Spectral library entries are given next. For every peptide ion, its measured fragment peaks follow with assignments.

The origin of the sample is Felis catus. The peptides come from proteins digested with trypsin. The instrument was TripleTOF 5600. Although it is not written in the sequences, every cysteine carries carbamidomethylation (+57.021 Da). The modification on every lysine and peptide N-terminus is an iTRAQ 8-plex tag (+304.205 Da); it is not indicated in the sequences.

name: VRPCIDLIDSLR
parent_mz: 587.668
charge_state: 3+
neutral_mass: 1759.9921
ms2:
  - [112.087, 9, "Imm-R-NH3"]
  - [136.075, 18]
  - [139.086, 7]
  - [141.092, 7]
  - [145.105, 9]
  - [156.111, 6]
  - [157.095, 10]
  - [158.092, 24, "y1-NH3"]
  - [159.103, 11]
  - [173.127, 21, "SL-CO internal"]
  - [175.118, 62, "y1"]
  - [201.122, 15, "SL internal"]
  - [201.182, 12]
  - [203.183, 8]
  - [205.189, 8]
  - [219.193, 8]
  - [229.119, 9, "ID internal"]
  - [230.096, 10, "PC-CO internal"]
  - [239.150, 9]
  - [258.090, 15, "PC internal"]
  - [271.175, 8, "y2-NH3"]
  - [288.202, 7, "y2"]
  - [298.138, 7]
  - [305.209, 14]
  - [375.235, 100, "y3"]
  - [404.276, 33, "b1"]
  - [446.235, 7]
  - [451.317, 6]
  - [473.239, 6, "y4-NH3"]
  - [486.203, 18, "PCID internal"]
  - [490.265, 12, "y4"]
  - [513.280, 6]
  - [515.261, 6]
  - [543.350, 42, "b2-NH3"]
  - [560.377, 6, "b2"]
  - [603.346, 16, "y5"]
  - [610.342, 7]
  - [693.902, 13, "b9²⁺"]
  - [716.433, 48, "y6"]
  - [741.364, 10]
  - [800.427, 8]
  - [800.450, 8, "b4-NH3"]
  - [831.452, 17, "y7"]
  - [831.476, 17]
  - [897.461, 8]
  - [902.564, 7]
  - [944.547, 10, "y8"]
  - [1045.534, 8]
  - [1045.567, 20]
  - [1045.577, 93, "b6"]
  - [1045.596, 14]
  - [1045.619, 10]
  - [1082.556, 7]
  - [1158.659, 26, "b7"]
  - [1158.663, 9]
  - [1201.578, 7]
  - [1201.637, 20, "y10"]
  - [1271.745, 6, "b8"]
  - [1386.750, 26, "b9"]
  - [1456.810, 12]
  - [1594.892, 6]
  - [1612.911, 12]
  - [1614.886, 9]
  - [1761.000, 97, "parent"]
Estimated probability: 0.99

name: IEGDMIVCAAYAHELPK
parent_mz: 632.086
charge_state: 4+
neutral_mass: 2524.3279
ms2:
  - [104.055, 6, "Imm-M"]
  - [110.073, 22, "Imm-H"]
  - [129.103, 4]
  - [136.077, 15, "Imm-Y"]
  - [139.089, 6]
  - [141.095, 9]
  - [143.107, 12]
  - [145.107, 11]
  - [147.113, 9]
  - [149.117, 6]
  - [169.098, 6]
  - [175.119, 6]
  - [197.130, 5]
  - [201.125, 4]
  - [201.185, 22]
  - [203.185, 15]
  - [204.082, 5]
  - [205.192, 13]
  - [209.105, 9]
  - [214.120, 8]
  - [219.193, 11]
  - [221.196, 8]
  - [223.201, 7]
  - [226.119, 5]
  - [232.076, 8]
  - [240.136, 6]
  - [243.110, 5]
  - [260.110, 6]
  - [267.110, 10]
  - [303.112, 16]
  - [305.209, 14, "intact tag"]
  - [331.144, 6]
  - [338.147, 9]
  - [342.176, 7]
  - [362.184, 7]
  - [390.305, 5, "a1"]
  - [418.294, 36, "b1"]
  - [437.212, 5]
  - [451.313, 27, "y1"]
  - [451.332, 5]
  - [547.337, 10, "b2"]
  - [548.366, 66, "y2"]
  - [550.294, 5]
  - [604.350, 4, "b3"]
  - [661.436, 5]
  - [661.458, 7, "y3"]
  - [674.264, 5]
  - [718.377, 5]
  - [719.359, 19]
  - [719.385, 100, "b4"]
  - [720.406, 6]
  - [767.434, 6]
  - [803.301, 5]
  - [822.412, 6]
  - [822.441, 5]
  - [850.417, 51, "b5"]
  - [850.453, 5]
  - [851.402, 10]
  - [927.547, 12, "y5"]
  - [963.490, 10]
  - [963.518, 14, "b6"]
  - [964.533, 5]
  - [967.562, 5]
  - [1463.746, 6, "y10"]
Estimated probability: 0.99

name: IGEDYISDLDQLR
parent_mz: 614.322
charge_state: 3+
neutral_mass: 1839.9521
ms2:
  - [136.076, 57, "Imm-Y"]
  - [139.087, 4]
  - [141.093, 4]
  - [143.104, 6]
  - [145.104, 5]
  - [147.110, 4]
  - [149.116, 3]
  - [157.060, 3]
  - [158.092, 7, "y1-NH3"]
  - [159.076, 3, "GE-CO internal"]
  - [175.070, 2, "SD-CO internal"]
  - [175.119, 17, "y1"]
  - [187.072, 6, "GE internal"]
  - [197.128, 2]
  - [201.123, 6, "IS internal"]
  - [201.184, 4]
  - [203.066, 4, "SD internal"]
  - [205.189, 2]
  - [219.193, 3]
  - [221.194, 2]
  - [227.066, 2]
  - [229.117, 5, "DL internal"]
  - [244.093, 6, "DQ internal"]
  - [249.161, 2]
  - [251.103, 4]
  - [271.176, 4, "y2-NH3"]
  - [288.204, 5, "y2"]
  - [302.098, 5, "GED internal"]
  - [304.226, 3]
  - [305.209, 11]
  - [312.155, 2]
  - [316.148, 4, "ISD internal"]
  - [357.177, 5, "LDQ internal"]
  - [381.226, 4]
  - [382.208, 2]
  - [390.299, 6, "a1"]
  - [398.248, 2, "y3-H2O"]
  - [399.236, 5, "y3-NH3"]
  - [416.261, 33, "y3"]
  - [418.293, 37, "b1"]
  - [431.178, 5, "SDLD internal"]
  - [475.316, 9, "b2"]
  - [501.204, 2]
  - [514.254, 3, "y4-NH3"]
  - [531.288, 20, "y4"]
  - [559.237, 2]
  - [576.361, 3, "a3"]
  - [604.357, 14, "b3"]
  - [644.372, 40, "y5"]
  - [718.366, 2]
  - [718.385, 2]
  - [719.386, 100, "b4"]
  - [759.403, 18, "y6"]
  - [760.419, 3]
  - [828.438, 2]
  - [829.415, 3, "y7-NH3"]
  - [846.432, 79, "y7"]
  - [847.403, 3]
  - [854.452, 13, "a5"]
  - [855.437, 3]
  - [855.472, 3]
  - [882.446, 38, "b5"]
  - [959.511, 9, "y8"]
  - [959.546, 5]
Estimated probability: 0.99